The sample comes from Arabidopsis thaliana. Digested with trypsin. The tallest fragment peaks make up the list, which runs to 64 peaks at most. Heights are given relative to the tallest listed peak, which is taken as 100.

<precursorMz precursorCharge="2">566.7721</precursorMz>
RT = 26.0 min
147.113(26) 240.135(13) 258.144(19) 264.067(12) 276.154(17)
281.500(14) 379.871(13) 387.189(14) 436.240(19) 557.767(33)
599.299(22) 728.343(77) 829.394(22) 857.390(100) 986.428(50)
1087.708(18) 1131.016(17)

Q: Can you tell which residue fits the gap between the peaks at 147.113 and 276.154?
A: The separation is 129.041, consistent with glutamate (E) at residue mass 129.043.

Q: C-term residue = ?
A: The residue is lysine (K).

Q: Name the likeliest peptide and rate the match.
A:
1. RHAAYEEEK | firm

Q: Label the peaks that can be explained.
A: y1 (147.11), y2 (276.15), b4 (436.24), b5 (599.30), b6 (728.34), b7 (857.39), b8 (986.43), y2-18 (258.14), y3-18 (387.19), a7 (829.39), p-18^2+ (557.77)